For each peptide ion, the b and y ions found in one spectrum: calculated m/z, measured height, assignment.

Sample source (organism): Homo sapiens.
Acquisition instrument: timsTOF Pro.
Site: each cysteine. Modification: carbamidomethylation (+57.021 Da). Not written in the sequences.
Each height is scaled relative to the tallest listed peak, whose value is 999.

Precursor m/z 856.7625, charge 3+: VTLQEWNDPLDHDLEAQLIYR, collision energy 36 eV
1128.040 999 y18++
838.899 730 b14++
1083.510 644 b9
1064.011 580 y17++
571.309 500 b5
1196.595 381 b10
986.458 365 b8
782.357 311 b13++
871.431 172 b7
849.428 75 y14++

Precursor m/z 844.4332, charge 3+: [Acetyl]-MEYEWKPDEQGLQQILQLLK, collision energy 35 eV
595.207 999 b4
1136.551 842 b18++
1115.099 810 y18++
774.837 771 b12++
969.046 699 y16++
492.316 679 y8++
727.508 679 y6
718.295 653 b11++
303.101 581 b2
1033.568 581 y17++
614.424 548 y5
902.896 529 b14++
373.281 490 y3
876.007 483 y15++
1153.730 483 y10
466.164 477 b3
781.286 477 b5
1179.621 477 y19++
501.340 444 y4
811.959 438 y14++
855.566 287 y7
1676.726 268 b13
983.625 202 y8
1121.461 176 b8
641.398 131 y11++

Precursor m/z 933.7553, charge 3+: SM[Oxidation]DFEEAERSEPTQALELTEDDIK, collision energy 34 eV
664.259 999 b11++
862.857 946 b15++
736.878 892 y13++
763.309 862 b13++
626.213 846 b5
497.170 823 b4
919.399 709 b16++
490.251 671 y4
1327.511 579 b11
619.293 564 y5
720.341 450 y6
962.468 397 y8
833.425 252 y7
1225.582 145 y21++

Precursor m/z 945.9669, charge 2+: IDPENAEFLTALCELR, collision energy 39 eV
577.276 999 y4
326.171 895 b3
769.336 895 b7
1251.640 895 y10
1314.658 834 b12
862.445 782 y7
229.118 764 b2
569.257 764 b5
417.246 756 y3
690.360 730 y5
1029.489 617 b9
1122.598 617 y9
288.203 513 y2
1565.763 504 y13
975.529 469 y8
761.397 460 y6
455.214 434 b4
640.294 287 b6
916.405 78 b8

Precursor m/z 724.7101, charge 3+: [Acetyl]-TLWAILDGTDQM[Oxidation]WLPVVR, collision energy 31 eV
522.787 999 y8++
659.335 865 y11++
470.309 811 y4
769.472 791 y6
583.393 677 y5
373.256 637 y3
916.507 456 y7
773.390 442 y13++

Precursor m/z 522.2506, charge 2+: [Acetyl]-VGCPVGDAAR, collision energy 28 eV
317.193 999 y3
246.156 599 y2
902.415 457 y9
869.382 360 b9
727.308 314 b7

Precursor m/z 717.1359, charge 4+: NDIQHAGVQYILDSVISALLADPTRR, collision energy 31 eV
482.236 999 b9++
606.857 981 y11++
952.036 932 y17++
418.206 793 b8++
656.391 787 y12++
679.316 757 b6
757.420 672 y14++
813.962 575 y15++
563.767 520 b10++
620.309 460 b11++
550.315 436 y10++
962.992 388 b18++
1016.065 339 y18++
963.464 315 b9
1126.528 248 b10
736.337 224 b7
870.504 157 y16++
835.406 139 b8

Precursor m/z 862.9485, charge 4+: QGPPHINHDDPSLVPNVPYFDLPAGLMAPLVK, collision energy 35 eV
909.450 999 b17++
414.754 789 y8++
498.799 777 y10++
754.368 680 b14++
456.318 630 y4
658.396 504 y6
859.916 437 b16++
686.389 361 y13++
555.341 357 y11++
1039.508 344 b19++
816.447 336 y15++
704.834 327 b13++
971.529 315 y18++
1507.729 294 b14
556.249 206 b10++
1371.771 197 y13
1227.098 193 b22++
527.355 172 y5
899.538 160 y9
771.480 134 y7
1224.702 118 y12
996.591 88 y10
996.465 84 b9
828.501 46 y8

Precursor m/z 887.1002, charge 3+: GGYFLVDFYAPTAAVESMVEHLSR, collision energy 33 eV
1062.493 999 b9
752.361 841 b7
740.405 834 y6
637.334 747 b6
1118.059 740 y20++
1061.517 704 y19++
954.470 697 y17++
763.885 668 y14++
425.182 661 b4
880.935 647 y16++
1133.530 582 b10
538.266 575 b5
799.404 467 y15++
1191.594 446 y21++
1011.983 431 y18++
871.445 338 y7
512.294 302 y4
899.430 72 b8